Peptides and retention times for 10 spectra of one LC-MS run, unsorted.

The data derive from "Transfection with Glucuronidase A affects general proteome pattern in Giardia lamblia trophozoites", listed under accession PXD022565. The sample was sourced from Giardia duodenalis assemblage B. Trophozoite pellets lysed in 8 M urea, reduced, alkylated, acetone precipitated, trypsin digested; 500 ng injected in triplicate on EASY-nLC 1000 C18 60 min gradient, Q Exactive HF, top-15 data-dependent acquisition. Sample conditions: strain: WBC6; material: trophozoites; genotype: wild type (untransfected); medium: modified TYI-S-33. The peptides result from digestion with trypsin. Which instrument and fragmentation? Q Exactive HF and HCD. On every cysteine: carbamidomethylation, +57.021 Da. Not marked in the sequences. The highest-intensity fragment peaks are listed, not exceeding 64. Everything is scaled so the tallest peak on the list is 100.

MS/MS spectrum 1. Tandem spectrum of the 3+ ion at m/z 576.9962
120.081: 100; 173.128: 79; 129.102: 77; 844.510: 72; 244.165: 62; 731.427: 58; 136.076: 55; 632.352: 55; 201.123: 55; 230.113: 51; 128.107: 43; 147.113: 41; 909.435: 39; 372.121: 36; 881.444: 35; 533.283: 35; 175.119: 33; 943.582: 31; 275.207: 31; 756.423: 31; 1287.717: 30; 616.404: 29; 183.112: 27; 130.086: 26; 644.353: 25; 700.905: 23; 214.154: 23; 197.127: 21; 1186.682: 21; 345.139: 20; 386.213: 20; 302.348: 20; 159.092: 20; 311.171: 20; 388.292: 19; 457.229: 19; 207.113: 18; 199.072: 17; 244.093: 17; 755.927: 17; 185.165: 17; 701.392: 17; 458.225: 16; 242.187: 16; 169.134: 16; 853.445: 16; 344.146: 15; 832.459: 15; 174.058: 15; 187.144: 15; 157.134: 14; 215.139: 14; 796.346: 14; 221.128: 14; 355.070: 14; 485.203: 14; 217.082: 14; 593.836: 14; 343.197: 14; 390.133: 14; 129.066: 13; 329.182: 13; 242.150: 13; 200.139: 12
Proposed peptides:
#1 VTQLTDQVIDEVLKK | 0.99
Peaks accounted for: 129.102 = y1-H2O+, 130.086 = y1-NH3+, 147.113 = y1+, 173.128 = a2+, 183.112 = b2-H2O+, 201.123 = b2+, 275.207 = y2+, 311.171 = b3-H2O+, 329.182 = b3+, 343.197 = int TQL, 344.146 = int DEV, 345.139 = int TDQ, 388.292 = y3+, 457.229 = int VIDE, 458.225 = int QLTD, 593.836 = y10++, 616.404 = y5+, 644.353 = y11++, 700.905 = y12++, 731.427 = y6+, 755.927 = y13-H2O++, 756.423 = y13-NH3++, 844.510 = y7+, 943.582 = y8+, 1186.682 = y10+, 1287.717 = y11+
tR = 45.3 min

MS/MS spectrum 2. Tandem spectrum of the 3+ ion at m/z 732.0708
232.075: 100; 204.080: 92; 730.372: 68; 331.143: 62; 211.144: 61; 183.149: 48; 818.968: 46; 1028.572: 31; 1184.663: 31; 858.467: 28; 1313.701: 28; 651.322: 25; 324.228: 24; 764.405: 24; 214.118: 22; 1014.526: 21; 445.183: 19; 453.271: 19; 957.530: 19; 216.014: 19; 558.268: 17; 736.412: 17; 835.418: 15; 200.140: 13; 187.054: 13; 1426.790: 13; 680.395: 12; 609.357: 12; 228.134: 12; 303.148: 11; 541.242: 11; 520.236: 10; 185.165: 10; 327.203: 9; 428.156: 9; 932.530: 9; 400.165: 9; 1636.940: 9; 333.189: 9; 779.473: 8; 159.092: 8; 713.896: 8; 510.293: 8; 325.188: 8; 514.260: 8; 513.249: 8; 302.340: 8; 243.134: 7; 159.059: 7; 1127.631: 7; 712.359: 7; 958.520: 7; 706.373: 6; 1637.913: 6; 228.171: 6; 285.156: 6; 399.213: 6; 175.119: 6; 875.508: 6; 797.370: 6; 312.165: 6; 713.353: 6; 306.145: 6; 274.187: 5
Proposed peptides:
#1 CAVNLPLIEGVAVKPLGNSDK | 0.99
Peaks accounted for: 183.149 = int LP-CO, 200.140 = int NL-CO, 204.080 = a2+, 211.144 = int LP, 214.118 = int VN, 228.134 = int NL, 228.171 = int VK, 232.075 = b2+, 243.134 = int IE, 285.156 = int AVN, 303.148 = a3+, 324.228 = int LPL, 325.188 = int NLP, 327.203 = int VNL, 331.143 = b3+, 428.156 = b4-NH3+, 445.183 = b4+, 453.271 = int PLIE, 510.293 = int PLIEG, 520.236 = y5+, 541.242 = b5-NH3+, 558.268 = b5+, 609.357 = int PLIEGV, 712.359 = y7-H2O+, 713.896 = y14++, 730.372 = y7+, 818.968 = y16++, 858.467 = y8+, 875.508 = y17++, 932.530 = y18++, 957.530 = y9+, 958.520 = b19-NH3++, 1028.572 = y10+, 1127.631 = y11+, 1184.663 = y12+, 1313.701 = y13+, 1426.790 = y14+, 1636.940 = y16+
tR = 47.3 min

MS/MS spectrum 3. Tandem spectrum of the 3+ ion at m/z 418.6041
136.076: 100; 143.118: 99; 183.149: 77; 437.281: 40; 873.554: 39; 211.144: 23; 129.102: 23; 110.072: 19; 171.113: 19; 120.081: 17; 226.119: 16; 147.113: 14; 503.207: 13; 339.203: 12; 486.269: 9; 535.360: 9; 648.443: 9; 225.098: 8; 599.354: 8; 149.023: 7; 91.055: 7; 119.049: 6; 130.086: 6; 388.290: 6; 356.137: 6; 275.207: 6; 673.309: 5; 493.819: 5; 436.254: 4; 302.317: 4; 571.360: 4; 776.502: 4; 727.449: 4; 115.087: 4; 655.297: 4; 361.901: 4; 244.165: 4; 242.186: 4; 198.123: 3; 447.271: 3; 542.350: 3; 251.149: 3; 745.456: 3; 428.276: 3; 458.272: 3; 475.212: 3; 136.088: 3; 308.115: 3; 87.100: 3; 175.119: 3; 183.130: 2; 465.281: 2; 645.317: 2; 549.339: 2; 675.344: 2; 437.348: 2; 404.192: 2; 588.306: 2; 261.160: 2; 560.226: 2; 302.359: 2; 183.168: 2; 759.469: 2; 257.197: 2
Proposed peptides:
#1 GLPLPQLFLKK | 0.99
Peaks accounted for: 120.081 = imm(F), 129.102 = y1-H2O+, 130.086 = y1-NH3+, 143.118 = a2+, 147.113 = y1+, 171.113 = b2+, 257.197 = y2-H2O+, 275.207 = y2+, 339.203 = int LPQ, 361.901 = y9+++, 388.290 = y3+, 436.254 = int PLPQ, 437.281 = y7++, 486.269 = int PQLF, 493.819 = y8++, 535.360 = y4+, 542.350 = y9++, 549.339 = int PLPQL, 599.354 = int PQLFL, 648.443 = y5+, 727.449 = int PQLFLK, 759.469 = y6-NH3+, 776.502 = y6+, 873.554 = y7+
tR = 46.3 min

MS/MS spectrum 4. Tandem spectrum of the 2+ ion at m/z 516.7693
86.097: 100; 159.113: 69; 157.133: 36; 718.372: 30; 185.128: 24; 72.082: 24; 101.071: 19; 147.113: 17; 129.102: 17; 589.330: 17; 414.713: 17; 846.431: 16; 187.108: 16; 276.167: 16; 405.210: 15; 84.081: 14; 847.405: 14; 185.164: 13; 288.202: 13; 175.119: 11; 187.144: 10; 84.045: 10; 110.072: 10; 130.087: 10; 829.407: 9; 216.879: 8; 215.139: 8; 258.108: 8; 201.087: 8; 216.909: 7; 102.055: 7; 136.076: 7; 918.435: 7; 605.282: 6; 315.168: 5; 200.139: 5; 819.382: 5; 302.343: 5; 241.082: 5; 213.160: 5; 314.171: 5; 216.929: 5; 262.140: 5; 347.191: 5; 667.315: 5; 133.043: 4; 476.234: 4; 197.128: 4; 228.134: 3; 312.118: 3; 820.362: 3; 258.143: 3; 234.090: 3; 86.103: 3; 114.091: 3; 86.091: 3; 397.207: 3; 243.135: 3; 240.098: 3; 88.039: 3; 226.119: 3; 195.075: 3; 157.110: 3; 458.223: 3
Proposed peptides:
#1 SVQEAIETR | 0.90
Peaks accounted for: 72.082 = imm(V), 84.045 = imm(E-H2O), 86.097 = imm(L/I), 101.071 = imm(Q), 102.055 = imm(E), 157.110 = y1-H2O+, 157.133 = int AI-CO, 159.113 = a2+, 175.119 = y1+, 185.128 = int AI, 187.108 = b2+, 200.139 = int VQ-CO, 201.087 = int EA, 215.139 = int IE-CO, 228.134 = int VQ, 240.098 = int QE-H2O, 243.135 = int IE, 258.108 = int QE, 276.167 = y2+, 314.171 = int EAI, 315.168 = b3+, 405.210 = y3+, 414.713 = y7-H2O++, 589.330 = y5+, 718.372 = y6+, 829.407 = y7-NH3+, 846.431 = y7+
tR = 19.7 min

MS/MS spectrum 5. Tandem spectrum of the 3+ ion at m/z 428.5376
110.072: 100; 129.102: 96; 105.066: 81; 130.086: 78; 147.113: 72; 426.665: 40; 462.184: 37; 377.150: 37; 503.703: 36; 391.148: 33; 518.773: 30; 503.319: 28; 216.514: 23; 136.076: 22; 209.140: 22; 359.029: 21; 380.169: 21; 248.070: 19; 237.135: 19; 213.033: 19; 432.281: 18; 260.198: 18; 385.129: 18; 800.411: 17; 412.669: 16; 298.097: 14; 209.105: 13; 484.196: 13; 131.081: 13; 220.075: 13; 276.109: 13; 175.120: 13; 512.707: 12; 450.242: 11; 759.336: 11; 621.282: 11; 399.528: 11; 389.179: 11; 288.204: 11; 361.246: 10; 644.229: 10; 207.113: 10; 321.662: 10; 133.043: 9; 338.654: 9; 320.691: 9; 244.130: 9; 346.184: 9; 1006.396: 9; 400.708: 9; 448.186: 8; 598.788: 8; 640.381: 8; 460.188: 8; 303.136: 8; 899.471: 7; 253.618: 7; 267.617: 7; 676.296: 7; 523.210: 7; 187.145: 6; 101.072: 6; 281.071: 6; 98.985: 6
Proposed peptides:
#1 SCHVCHAATIK | 0.99
Peaks accounted for: 110.072 = imm(H), 129.102 = y1-H2O+, 130.086 = y1-NH3+, 133.043 = imm(C(cam)), 147.113 = y1+, 209.105 = int HA, 209.140 = int HV-CO, 220.075 = a2+, 237.135 = int HV, 244.130 = int AAT, 248.070 = b2+, 260.198 = y2+, 298.097 = int CH, 320.691 = y6++, 346.184 = y9+++, 361.246 = y3+, 385.129 = b3+, 391.148 = b6++, 399.528 = y10+++, 400.708 = y7++, 426.665 = b7++, 432.281 = y4+, 450.242 = y8++, 462.184 = b8++, 484.196 = b4+, 503.319 = y5+, 503.703 = b9-H2O++, 512.707 = b9++, 518.773 = y9++, 598.788 = y10++, 640.381 = y6+, 644.229 = b5+, 800.411 = y7+, 899.471 = y8+, 1006.396 = b9-H2O+
tR = 12.2 min

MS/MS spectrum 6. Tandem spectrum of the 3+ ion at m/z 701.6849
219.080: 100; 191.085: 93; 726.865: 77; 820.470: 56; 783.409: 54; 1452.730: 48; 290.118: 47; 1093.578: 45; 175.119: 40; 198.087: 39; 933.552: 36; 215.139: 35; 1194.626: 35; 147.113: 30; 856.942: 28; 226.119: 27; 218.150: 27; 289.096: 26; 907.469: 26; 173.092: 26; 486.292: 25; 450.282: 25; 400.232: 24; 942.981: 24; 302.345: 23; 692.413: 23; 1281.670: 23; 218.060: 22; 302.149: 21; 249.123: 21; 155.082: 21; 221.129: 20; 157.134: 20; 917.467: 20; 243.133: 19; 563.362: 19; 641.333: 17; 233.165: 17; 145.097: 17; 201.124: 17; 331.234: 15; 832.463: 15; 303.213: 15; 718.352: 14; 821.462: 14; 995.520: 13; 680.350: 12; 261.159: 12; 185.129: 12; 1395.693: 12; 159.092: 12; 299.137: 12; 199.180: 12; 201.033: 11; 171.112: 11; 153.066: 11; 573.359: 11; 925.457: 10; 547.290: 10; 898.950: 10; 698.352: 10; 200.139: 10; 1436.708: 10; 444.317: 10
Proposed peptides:
#1 M(+15.99)AATFIGNSTCIQELFKR | 0.99
Peaks accounted for: 145.097 = int AT-CO, 155.082 = b2-CH4SO+, 171.112 = int IG, 173.092 = int AT, 175.119 = y1+, 191.085 = a2+, 215.139 = int EL-CO, 219.080 = b2+, 221.129 = int TF-CO, 226.119 = b3-CH4SO+, 233.165 = int FI-CO, 243.133 = int EL, 249.123 = int TF, 261.159 = int FI, 290.118 = b3+, 303.213 = y2+, 450.282 = y3+, 547.290 = y8++, 563.362 = y4+, 641.333 = y10++, 680.350 = p-CH4SO+++, 692.413 = y5+, 698.352 = y11++, 718.352 = y12-NH3++, 726.865 = y12++, 783.409 = y13++, 820.470 = y6+, 856.942 = y14++, 898.950 = y15-NH3++, 907.469 = y15++, 933.552 = y7+, 942.981 = y16++, 1093.578 = y8+, 1194.626 = y9+, 1281.670 = y10+, 1395.693 = y11+, 1452.730 = y12+
tR = 46.9 min

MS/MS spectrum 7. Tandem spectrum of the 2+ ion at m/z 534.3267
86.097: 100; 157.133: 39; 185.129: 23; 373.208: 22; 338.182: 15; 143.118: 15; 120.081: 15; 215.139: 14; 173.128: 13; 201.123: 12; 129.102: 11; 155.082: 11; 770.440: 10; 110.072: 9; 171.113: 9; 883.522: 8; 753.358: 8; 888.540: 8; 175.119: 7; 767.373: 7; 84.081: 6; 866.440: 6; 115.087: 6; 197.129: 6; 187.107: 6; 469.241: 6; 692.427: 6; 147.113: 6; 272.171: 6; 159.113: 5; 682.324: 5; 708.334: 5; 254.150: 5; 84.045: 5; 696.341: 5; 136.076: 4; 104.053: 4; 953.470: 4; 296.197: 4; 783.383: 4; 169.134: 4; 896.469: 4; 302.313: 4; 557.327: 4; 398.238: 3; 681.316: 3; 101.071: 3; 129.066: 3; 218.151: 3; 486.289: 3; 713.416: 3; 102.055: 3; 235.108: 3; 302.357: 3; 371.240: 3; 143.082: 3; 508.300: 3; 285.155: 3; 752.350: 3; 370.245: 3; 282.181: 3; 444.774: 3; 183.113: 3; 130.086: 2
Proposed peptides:
#1 AILGGVALPEK | 0.99
Peaks accounted for: 84.045 = imm(E-H2O), 84.081 = imm(K-NH3), 86.097 = imm(L/I), 102.055 = imm(E), 129.102 = y1-H2O+, 130.086 = y1-NH3+, 143.118 = int LG-CO, 147.113 = y1+, 157.133 = a2+, 171.113 = int LG, 185.129 = b2+, 282.181 = int ALP, 285.155 = int GGVA, 373.208 = y3+, 486.289 = y4+, 557.327 = y5+, 713.416 = y7+, 770.440 = y8+, 883.522 = y9+
tR = 36.6 min

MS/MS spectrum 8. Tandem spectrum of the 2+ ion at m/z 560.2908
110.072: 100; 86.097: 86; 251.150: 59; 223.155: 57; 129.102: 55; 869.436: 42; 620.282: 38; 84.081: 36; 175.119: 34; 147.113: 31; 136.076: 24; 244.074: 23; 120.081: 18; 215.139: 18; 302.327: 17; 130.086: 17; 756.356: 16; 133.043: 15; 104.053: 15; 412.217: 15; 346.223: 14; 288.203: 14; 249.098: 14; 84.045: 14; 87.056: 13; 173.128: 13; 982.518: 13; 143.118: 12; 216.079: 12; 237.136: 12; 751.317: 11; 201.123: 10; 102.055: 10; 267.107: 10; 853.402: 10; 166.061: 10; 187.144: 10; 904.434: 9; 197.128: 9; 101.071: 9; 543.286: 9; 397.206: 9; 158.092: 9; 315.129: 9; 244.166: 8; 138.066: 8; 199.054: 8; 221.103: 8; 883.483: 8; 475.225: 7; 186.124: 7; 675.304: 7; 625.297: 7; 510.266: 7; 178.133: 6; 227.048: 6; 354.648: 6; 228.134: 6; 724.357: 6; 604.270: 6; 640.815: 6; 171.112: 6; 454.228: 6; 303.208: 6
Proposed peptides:
#1 HLLGSASSGYK | 0.99
Peaks accounted for: 84.081 = imm(K-NH3), 86.097 = imm(L/I), 110.072 = imm(H), 129.102 = y1-H2O+, 130.086 = y1-NH3+, 136.076 = imm(Y), 143.118 = int LG-CO, 147.113 = y1+, 171.112 = int LG, 223.155 = a2+, 251.150 = b2+, 346.223 = b3-H2O+, 454.228 = y4+, 756.356 = y8+, 869.436 = y9+, 982.518 = y10+
tR = 17.1 min

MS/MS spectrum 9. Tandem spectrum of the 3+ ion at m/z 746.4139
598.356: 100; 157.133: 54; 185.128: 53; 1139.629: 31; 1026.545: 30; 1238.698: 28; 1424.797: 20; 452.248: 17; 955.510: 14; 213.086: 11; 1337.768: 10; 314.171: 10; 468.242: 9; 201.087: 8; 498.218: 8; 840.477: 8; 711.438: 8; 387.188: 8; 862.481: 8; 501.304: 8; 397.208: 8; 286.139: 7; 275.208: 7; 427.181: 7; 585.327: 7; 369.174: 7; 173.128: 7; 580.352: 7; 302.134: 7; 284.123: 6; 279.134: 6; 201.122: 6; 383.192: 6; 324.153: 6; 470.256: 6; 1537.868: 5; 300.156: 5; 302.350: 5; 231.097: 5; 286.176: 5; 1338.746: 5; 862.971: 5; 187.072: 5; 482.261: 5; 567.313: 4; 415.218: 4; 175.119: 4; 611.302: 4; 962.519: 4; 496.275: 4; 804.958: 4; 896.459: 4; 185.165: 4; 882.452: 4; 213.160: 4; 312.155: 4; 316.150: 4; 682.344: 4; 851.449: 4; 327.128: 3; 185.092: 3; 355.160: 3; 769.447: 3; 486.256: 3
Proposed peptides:
#1 LAETVDALSVVIADEIPPEKK | 0.99
Peaks accounted for: 157.133 = a2+, 173.128 = int TV-CO, 185.128 = b2+, 185.165 = int VI-CO, 187.072 = int DA, 201.087 = int AE, 201.122 = int TV, 213.086 = int ET-H2O, 213.160 = int VI, 231.097 = int ET, 275.208 = y2+, 284.123 = int AET-H2O, 286.139 = int VDA, 286.176 = a3+, 300.156 = int DAL, 302.134 = int AET, 314.171 = b3+, 316.150 = int TVD, 324.153 = int PPE, 387.188 = int TVDA, 397.208 = b4-H2O+, 415.218 = b4+, 452.248 = int PPEK, 496.275 = b5-H2O+, 501.304 = y4+, 598.356 = y5+, 611.302 = b6-H2O+, 682.344 = b7-H2O+, 711.438 = y6+, 769.447 = y14++, 804.958 = y15++, 840.477 = y7+, 862.481 = y16++, 882.452 = b9-H2O+, 955.510 = y8+, 1026.545 = y9+, 1139.629 = y10+, 1238.698 = y11+, 1337.768 = y12+, 1424.797 = y13+, 1537.868 = y14+
tR = 51.6 min

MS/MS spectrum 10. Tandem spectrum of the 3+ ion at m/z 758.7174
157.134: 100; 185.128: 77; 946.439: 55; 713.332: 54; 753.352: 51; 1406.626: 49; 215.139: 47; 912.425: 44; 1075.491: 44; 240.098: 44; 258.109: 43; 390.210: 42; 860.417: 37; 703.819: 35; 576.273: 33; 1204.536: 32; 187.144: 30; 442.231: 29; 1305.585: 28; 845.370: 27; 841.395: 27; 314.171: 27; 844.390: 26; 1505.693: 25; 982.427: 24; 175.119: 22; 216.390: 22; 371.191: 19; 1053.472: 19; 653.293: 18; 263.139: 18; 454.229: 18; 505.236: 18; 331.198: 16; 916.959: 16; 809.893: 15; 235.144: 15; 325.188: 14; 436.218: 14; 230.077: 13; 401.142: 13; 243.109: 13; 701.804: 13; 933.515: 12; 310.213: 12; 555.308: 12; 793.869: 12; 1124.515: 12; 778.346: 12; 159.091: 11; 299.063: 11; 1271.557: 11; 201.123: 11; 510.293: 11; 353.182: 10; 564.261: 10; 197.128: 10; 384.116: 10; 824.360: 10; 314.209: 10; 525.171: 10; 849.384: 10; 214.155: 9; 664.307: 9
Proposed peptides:
#1 ALEQITIVTTEYAQHADSQR | 0.99
Peaks accounted for: 157.134 = a2+, 175.119 = y1+, 185.128 = b2+, 187.144 = int IT-CO, 197.128 = int IT-H2O, 201.123 = int VT, 215.139 = int IT, 240.098 = int EQ-H2O, 258.109 = int EQ, 314.171 = b3+, 314.209 = int TIV, 353.182 = int LEQ-H2O, 371.191 = int LEQ, 390.210 = y3+, 442.231 = b4+, 505.236 = y4+, 555.308 = b5+, 576.273 = y5+, 653.293 = y11++, 703.819 = y12++, 713.332 = y6+, 753.352 = y13++, 809.893 = y14++, 824.360 = y7-NH3+, 841.395 = y7+, 860.417 = y15++, 912.425 = y8+, 916.959 = y16++, 1075.491 = y9+, 1204.536 = y10+, 1305.585 = y11+, 1406.626 = y12+, 1505.693 = y13+
tR = 41.1 min